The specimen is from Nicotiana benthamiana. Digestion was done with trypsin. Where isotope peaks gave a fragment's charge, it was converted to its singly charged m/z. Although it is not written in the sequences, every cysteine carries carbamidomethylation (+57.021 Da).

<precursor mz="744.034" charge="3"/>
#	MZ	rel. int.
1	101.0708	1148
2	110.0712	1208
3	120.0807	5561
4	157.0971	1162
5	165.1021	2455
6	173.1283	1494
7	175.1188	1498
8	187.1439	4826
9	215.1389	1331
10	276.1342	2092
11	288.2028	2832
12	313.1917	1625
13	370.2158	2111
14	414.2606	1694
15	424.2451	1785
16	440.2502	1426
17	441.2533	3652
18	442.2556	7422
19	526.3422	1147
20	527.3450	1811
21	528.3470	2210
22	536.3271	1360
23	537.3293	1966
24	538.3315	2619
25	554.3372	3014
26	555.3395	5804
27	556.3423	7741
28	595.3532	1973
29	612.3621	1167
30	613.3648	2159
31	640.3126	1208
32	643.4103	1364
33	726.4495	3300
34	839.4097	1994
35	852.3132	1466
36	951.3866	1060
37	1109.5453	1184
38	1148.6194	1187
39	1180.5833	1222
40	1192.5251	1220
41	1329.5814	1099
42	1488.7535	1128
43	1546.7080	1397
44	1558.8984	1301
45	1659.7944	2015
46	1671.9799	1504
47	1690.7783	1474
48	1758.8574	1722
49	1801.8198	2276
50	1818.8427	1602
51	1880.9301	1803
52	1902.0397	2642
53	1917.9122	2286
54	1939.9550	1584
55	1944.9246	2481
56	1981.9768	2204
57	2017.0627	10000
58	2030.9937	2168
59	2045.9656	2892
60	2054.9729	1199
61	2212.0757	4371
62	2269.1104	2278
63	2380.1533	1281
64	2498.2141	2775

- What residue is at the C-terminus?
  Residue: arginine (R).

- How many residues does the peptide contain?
  Number of residues: 19.

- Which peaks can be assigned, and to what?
  175.1188 = y1 +R; 852.3132 = y7; 951.3866 = y8 +V; 1192.5251 = y10 +QL; 1329.5814 = y11 +H; 1690.7783 = y14 +LTF; 1818.8427 = y15 +Q; 1917.9122 = y16 +V; 2030.9937 = y17 +L; 1801.8198 = y15-17; 1148.6194 = b10-18; 101.0708 = a1; 110.0712 = immonium H; 120.0807 = immonium F

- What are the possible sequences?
  QALVQLTFHQLVCSEEGDR (prob. 99%)

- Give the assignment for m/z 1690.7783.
  At m/z 1690.7783: y14, corresponding to the last 14 residues (LTFHQLVCSEEGDR), charge 1+.

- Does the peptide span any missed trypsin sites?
  It has none.

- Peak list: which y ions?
  y1, y7, y8, y10, y11, y14, y15, y16 and y17.